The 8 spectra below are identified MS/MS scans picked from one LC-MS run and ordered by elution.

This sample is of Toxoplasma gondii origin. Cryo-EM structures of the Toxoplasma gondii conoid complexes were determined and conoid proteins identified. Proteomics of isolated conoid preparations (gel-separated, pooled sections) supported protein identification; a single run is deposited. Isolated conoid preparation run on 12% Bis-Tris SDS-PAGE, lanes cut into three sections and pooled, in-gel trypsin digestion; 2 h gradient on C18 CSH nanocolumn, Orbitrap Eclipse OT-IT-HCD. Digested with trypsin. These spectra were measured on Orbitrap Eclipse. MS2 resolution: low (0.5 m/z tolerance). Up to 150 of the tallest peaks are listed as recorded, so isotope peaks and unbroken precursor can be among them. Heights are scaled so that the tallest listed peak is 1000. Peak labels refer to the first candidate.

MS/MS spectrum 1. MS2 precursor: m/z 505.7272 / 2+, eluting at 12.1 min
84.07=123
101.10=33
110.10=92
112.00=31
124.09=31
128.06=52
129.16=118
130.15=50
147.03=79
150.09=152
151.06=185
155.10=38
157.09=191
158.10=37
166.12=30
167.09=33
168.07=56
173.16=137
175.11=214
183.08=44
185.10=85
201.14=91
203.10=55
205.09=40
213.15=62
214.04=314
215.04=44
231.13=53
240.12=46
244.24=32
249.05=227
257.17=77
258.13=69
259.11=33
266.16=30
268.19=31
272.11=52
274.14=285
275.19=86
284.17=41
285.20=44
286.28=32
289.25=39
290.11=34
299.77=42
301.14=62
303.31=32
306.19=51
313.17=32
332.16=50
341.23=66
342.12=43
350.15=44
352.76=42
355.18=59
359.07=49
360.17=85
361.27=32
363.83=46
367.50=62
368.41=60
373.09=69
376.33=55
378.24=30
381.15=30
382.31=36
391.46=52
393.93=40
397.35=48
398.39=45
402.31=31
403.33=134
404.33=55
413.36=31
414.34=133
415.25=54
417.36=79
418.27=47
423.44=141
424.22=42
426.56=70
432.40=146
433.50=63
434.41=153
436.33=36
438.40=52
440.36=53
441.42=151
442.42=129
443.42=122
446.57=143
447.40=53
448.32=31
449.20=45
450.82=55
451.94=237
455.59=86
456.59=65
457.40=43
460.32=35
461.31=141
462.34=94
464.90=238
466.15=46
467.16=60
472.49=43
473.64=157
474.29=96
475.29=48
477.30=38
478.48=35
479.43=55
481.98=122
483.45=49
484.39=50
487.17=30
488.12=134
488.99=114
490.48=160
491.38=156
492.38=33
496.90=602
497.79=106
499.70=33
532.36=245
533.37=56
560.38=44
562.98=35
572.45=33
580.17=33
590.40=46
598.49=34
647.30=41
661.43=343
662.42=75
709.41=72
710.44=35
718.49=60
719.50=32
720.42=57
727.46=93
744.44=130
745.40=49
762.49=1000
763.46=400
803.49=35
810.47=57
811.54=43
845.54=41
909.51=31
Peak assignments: 157.09 = y(1)-H2O, 175.11 = y(1), 231.13 = b(2)-H2O, 249.05 = b(2), 274.14 = y(2), 332.16 = b(3)-H2O, 350.15 = b(3), 403.33 = y(3), 461.31 = b(4)-H2O, 496.90 = p-H2O²⁺, 532.36 = y(4), 533.37 = y(4) M+1, 661.43 = y(5), 662.42 = y(5) M+1, 744.44 = y(6)-H2O, 762.49 = y(6), 763.46 = y(6) M+1, 909.51 = y(7)
Candidates, best first: {"TM[+15.9949]TEEEVR": 0.99}

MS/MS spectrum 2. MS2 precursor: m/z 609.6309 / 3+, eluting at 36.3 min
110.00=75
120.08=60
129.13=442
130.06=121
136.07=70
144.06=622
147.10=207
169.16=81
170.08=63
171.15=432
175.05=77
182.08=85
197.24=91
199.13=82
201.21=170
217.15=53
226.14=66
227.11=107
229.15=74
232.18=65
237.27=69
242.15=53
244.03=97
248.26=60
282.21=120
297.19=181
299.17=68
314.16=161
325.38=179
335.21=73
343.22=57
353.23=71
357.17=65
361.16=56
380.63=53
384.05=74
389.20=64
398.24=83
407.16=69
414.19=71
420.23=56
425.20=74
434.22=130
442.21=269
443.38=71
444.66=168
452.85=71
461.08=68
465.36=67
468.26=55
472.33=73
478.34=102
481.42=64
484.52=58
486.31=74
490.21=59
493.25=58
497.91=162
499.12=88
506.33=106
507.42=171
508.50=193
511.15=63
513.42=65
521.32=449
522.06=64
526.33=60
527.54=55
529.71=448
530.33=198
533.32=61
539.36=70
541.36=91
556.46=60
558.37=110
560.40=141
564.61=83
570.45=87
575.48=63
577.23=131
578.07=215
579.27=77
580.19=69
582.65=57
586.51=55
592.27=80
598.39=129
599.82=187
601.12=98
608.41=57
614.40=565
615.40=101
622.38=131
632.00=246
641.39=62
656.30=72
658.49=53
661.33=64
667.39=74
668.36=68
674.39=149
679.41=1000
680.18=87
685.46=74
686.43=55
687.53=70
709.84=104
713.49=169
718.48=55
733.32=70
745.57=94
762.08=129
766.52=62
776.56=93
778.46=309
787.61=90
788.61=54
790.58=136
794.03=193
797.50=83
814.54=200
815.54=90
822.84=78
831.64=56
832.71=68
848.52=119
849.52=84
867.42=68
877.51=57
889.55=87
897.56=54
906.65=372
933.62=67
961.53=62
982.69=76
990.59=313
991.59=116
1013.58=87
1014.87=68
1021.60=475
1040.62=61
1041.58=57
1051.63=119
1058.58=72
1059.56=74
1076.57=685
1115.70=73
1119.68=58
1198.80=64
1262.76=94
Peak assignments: 110.00 = H immonium, 129.13 = y(1)-H2O, 147.10 = y(1), 242.15 = b(2), 248.26 = y(2), 357.17 = b(3), 507.42 = y(9)²⁺, 577.23 = b(10)²⁺, 598.39 = b(5), 656.30 = y(6)-H2O, 667.39 = b(6)-H2O, 674.39 = y(6), 685.46 = b(6), 790.58 = b(14)²⁺, 797.50 = b(7)-NH3, 814.54 = b(7), 815.54 = b(7) M+1, 1013.58 = y(9), 1040.62 = b(9)
Candidates, best first: {"KLDQLSEPEISHSDTQ": 0.90}

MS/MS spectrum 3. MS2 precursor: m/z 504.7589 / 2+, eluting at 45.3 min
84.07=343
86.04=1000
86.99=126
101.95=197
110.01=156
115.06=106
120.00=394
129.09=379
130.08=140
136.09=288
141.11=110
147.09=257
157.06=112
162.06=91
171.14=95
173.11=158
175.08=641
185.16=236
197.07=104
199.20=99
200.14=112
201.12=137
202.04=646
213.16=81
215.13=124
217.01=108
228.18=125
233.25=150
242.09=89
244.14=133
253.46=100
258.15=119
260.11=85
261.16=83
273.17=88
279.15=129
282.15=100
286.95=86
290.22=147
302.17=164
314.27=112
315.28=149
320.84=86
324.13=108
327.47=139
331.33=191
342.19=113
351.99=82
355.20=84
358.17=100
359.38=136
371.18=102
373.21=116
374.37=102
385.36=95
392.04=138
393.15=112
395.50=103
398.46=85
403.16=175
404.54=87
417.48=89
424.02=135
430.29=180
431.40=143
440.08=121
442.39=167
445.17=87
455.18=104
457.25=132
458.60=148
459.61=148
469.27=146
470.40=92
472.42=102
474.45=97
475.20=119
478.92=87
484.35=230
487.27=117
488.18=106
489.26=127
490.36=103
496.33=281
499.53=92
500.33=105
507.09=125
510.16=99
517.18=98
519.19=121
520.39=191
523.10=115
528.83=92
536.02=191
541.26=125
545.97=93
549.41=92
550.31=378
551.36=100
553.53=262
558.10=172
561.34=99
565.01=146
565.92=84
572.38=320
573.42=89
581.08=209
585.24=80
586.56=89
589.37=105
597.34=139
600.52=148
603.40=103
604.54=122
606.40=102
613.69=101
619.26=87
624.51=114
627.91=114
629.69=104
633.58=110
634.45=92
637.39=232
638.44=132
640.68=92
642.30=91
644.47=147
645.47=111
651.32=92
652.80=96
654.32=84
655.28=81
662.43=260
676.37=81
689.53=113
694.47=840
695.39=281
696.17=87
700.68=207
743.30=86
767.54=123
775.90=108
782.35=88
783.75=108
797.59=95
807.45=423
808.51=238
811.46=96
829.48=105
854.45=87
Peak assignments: 86.04 = L/I immonium, 120.00 = F immonium, 175.08 = y(1), 202.04 = b(2), 290.22 = y(2), 355.20 = b(4)-NH3, 403.16 = y(3), 550.31 = y(4), 551.36 = y(4) M+1, 637.39 = y(5), 694.47 = y(6), 695.39 = y(6) M+1, 807.45 = y(7), 808.51 = y(7) M+1
Candidates, best first: {"SNLGSFIDR": 0.99}

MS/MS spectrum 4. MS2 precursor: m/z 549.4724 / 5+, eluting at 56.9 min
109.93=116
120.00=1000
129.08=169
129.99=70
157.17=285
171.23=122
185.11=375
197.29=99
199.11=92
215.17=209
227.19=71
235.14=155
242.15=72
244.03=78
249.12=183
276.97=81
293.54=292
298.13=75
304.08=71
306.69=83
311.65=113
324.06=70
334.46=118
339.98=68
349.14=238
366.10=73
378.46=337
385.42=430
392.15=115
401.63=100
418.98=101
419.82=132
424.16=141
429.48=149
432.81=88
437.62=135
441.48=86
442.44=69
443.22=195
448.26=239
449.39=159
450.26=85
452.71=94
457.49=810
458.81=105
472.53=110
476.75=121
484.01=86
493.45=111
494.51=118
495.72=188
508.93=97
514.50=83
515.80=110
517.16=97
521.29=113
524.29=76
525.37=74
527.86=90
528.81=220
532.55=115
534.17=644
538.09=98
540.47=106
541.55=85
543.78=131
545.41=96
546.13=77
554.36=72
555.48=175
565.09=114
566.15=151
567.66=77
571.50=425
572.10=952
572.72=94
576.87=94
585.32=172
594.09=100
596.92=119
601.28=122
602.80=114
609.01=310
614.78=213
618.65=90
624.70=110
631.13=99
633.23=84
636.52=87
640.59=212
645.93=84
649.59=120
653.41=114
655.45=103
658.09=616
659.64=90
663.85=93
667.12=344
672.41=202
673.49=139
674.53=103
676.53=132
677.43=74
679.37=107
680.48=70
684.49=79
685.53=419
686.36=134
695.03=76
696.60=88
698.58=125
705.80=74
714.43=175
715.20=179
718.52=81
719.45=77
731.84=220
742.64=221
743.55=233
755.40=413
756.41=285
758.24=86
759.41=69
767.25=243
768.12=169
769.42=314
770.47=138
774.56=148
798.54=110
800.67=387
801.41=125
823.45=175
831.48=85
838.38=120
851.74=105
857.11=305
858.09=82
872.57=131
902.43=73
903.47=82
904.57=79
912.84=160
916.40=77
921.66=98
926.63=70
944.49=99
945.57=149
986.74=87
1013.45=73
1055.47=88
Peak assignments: 120.00 = F immonium, 185.11 = b(2), 349.14 = y(3), 378.46 = b(7)²⁺, 385.42 = y(7)²⁺, 448.26 = y(4), 457.49 = y(12)³⁺, 534.17 = y(14)³⁺, 585.32 = y(5), 672.41 = y(6), 685.53 = y(12)²⁺, 755.40 = b(7), 769.42 = y(7), 770.47 = y(7) M+1, 800.67 = y(14)²⁺, 857.11 = y(15)²⁺, 902.43 = b(8), 916.40 = y(8), 921.66 = y(16)²⁺, 1013.45 = b(9)-H2O
Candidates, best first: {"SPKPTEDFELDDSRPLFPSHVSSR": 0.99}

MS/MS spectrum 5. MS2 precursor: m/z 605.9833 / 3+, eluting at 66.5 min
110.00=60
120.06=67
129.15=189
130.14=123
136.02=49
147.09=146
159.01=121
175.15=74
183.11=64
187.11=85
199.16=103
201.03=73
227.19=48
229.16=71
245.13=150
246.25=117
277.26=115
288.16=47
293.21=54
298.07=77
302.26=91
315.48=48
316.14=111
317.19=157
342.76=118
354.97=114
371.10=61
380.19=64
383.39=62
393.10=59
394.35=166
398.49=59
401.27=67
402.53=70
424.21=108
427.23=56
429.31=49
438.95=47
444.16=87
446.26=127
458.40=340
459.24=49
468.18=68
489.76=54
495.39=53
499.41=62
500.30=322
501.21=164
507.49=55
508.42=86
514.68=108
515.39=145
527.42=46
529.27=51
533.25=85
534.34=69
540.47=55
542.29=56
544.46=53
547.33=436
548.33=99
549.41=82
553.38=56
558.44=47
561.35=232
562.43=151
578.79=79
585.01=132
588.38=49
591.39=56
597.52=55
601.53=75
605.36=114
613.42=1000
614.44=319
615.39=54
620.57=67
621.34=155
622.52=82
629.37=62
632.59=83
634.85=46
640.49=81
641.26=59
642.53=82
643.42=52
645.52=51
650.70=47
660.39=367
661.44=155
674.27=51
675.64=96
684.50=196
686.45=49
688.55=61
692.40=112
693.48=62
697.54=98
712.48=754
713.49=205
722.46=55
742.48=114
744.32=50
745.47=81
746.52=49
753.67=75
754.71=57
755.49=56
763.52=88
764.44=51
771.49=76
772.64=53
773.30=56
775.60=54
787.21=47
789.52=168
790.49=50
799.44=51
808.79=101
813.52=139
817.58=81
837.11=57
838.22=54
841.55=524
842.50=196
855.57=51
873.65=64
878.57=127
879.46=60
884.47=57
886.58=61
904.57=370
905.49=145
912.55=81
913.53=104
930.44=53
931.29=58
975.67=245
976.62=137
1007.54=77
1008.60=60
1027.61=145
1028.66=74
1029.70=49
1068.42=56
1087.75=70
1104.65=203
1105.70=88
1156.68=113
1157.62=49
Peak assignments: 129.15 = y(1)-H2O, 147.09 = y(1), 246.25 = y(2), 317.19 = y(3), 429.31 = y(4)-NH3, 446.26 = y(4), 500.30 = b(4), 547.33 = y(5), 548.33 = y(5) M+1, 613.42 = b(5), 614.44 = b(5) M+1, 660.39 = y(6), 661.44 = y(6) M+1, 684.50 = a(6), 712.48 = b(6), 713.49 = b(6) M+1, 771.49 = y(7)-H2O, 789.52 = y(7), 790.49 = y(7) M+1, 813.52 = a(7), 841.55 = b(7), 842.50 = b(7) M+1, 904.57 = y(8), 905.49 = y(8) M+1, 912.55 = b(8), 975.67 = y(9), 976.62 = y(9) M+1, 1027.61 = b(9), 1028.66 = b(9) M+1, 1104.65 = y(10), 1105.70 = y(10) M+1, 1156.68 = b(10), 1157.62 = b(10) M+1
Candidates, best first: {"LRDDLVEADELTEAVK": 0.99}

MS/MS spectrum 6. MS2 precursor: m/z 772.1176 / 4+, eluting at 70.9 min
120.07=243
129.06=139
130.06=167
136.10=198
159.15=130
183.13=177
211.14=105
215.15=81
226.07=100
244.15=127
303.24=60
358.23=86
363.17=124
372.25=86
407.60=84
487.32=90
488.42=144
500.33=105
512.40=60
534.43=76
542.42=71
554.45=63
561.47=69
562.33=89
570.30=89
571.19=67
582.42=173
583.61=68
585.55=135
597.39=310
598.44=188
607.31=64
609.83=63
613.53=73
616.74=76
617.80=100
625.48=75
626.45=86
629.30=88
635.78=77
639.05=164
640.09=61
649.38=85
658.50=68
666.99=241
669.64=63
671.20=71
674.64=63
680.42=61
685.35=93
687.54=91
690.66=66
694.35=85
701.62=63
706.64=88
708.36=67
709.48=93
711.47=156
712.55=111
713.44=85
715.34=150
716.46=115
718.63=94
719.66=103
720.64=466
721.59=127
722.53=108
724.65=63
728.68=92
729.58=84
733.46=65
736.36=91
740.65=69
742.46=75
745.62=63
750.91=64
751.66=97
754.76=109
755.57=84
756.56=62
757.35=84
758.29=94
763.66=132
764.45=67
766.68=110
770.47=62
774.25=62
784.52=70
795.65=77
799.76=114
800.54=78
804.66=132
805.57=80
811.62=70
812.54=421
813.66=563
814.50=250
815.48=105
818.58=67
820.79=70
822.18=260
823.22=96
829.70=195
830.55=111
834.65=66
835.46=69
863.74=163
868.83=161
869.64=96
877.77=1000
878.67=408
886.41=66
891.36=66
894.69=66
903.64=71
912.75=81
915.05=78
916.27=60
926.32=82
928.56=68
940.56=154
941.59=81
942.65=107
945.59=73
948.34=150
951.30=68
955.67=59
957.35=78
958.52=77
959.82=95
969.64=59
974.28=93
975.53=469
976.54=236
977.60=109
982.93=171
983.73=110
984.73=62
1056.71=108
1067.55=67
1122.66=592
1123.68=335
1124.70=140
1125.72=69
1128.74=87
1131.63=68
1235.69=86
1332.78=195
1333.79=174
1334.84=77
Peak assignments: 120.07 = F immonium, 136.10 = Y immonium, 159.15 = W immonium, 244.15 = b(2) or b(4)²⁺, 358.23 = b(7)²⁺, 363.17 = y(3), 372.25 = b(3), 487.32 = b(4), 500.33 = y(4), 582.42 = b(11)²⁺, 597.39 = y(5), 639.05 = b(12)²⁺, 666.99 = y(11)²⁺, 711.47 = y(6), 715.34 = b(7), 720.64 = b(13)²⁺, 804.66 = b(14)-H2O²⁺, 812.54 = y(7), 813.66 = b(14)²⁺, 877.77 = b(15)²⁺, 926.32 = b(16)²⁺, 975.53 = y(8), 976.54 = y(8) M+1, 1122.66 = y(9), 1123.68 = y(9) M+1, 1235.69 = y(10), 1332.78 = y(11), 1333.79 = y(11) M+1
Candidates, best first: {"DKQDGGNVPDHIYWQPLFYTNPHSEK": 0.99}

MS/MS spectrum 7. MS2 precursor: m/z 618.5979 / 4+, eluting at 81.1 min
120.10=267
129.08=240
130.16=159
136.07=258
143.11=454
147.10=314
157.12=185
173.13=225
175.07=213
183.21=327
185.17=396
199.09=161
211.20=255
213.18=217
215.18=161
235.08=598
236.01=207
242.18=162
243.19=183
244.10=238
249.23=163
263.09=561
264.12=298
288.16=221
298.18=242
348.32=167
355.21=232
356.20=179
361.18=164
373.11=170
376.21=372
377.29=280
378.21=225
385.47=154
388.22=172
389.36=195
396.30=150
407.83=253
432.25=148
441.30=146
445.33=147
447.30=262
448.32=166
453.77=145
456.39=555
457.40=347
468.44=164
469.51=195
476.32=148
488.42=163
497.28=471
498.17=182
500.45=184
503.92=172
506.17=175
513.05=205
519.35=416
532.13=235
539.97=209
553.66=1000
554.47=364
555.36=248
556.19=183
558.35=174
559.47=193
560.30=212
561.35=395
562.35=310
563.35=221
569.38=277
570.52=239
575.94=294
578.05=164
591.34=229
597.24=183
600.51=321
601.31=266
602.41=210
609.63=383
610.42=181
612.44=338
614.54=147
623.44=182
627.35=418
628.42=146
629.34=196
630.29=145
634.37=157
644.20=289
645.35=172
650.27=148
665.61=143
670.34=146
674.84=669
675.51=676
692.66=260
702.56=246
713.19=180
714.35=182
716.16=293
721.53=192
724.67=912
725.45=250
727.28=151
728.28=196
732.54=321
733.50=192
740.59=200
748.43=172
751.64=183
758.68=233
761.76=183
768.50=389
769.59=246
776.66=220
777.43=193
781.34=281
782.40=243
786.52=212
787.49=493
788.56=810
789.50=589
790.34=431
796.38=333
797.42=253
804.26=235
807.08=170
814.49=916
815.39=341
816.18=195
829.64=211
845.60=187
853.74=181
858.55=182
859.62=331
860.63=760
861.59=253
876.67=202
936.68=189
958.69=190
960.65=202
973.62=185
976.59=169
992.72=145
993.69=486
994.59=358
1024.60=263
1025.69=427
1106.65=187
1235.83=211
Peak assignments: 143.11 = a(2), 147.10 = y(1), 373.11 = y(3), 407.83 = b(8)²⁺, 456.39 = b(9)²⁺, 670.34 = b(6), 674.84 = y(12)²⁺, 702.56 = y(6), 724.67 = y(13)²⁺, 727.28 = b(7), 768.50 = b(15)²⁺, 796.38 = b(8)-H2O, 814.49 = b(8), 815.39 = b(8) M+1, 829.64 = y(15)²⁺, 936.68 = y(8), 993.69 = y(9), 994.59 = y(9) M+1, 1024.60 = b(10), 1106.65 = y(10) or b(21)²⁺, 1235.83 = y(11)
Candidates, best first: {"GIMRPDGSPLVIELGPHETVLLK": 0.99}

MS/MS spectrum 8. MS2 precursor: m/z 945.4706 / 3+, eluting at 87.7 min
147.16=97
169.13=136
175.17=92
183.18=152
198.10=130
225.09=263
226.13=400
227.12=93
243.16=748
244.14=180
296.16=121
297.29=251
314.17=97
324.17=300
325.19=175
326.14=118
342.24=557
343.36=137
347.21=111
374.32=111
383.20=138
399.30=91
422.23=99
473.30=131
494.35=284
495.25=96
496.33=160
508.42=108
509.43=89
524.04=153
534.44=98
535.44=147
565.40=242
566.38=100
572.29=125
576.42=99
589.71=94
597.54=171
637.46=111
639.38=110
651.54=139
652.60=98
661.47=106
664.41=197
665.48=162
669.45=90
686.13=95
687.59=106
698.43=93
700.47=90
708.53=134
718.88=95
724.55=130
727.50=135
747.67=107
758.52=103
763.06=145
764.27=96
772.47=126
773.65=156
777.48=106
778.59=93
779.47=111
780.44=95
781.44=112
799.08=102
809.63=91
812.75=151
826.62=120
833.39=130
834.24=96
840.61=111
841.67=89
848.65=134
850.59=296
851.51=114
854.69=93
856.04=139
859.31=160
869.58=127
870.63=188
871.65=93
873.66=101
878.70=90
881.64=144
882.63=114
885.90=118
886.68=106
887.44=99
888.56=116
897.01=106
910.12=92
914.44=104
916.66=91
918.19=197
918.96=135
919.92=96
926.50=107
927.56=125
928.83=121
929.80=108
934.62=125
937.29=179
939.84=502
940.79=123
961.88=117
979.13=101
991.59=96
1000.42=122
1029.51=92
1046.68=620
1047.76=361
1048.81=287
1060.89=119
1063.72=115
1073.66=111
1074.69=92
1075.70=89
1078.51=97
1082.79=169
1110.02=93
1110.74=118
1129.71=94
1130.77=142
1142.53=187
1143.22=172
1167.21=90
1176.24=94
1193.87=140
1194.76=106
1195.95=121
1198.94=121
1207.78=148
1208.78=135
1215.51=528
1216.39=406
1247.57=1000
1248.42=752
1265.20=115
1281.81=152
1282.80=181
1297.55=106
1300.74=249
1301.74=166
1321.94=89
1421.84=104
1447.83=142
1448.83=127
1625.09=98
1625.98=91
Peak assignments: 147.16 = y(1), 226.13 = b(2)-NH3, 243.16 = b(2), 324.17 = b(3)-H2O, 342.24 = b(3), 347.21 = y(3), 422.23 = b(4)-NH3, 494.35 = y(4), 495.25 = y(4) M+1, 565.40 = y(5), 566.38 = y(5) M+1, 664.41 = y(6), 698.43 = b(6)-NH3, 779.47 = y(7), 850.59 = y(8), 851.51 = y(8) M+1, 881.64 = y(17)²⁺, 939.84 = p-H2O³⁺, 1046.68 = y(10), 1047.76 = y(10) M+1, 1060.89 = y(20)²⁺, 1073.66 = b(9), 1074.69 = b(9) M+1, 1198.94 = y(22)²⁺, 1247.57 = y(23)²⁺
Candidates, best first: {"QNVPIYVVC[+57.0215]HGFGAVM[+15.9949]PVADVAFAEK": 0.98}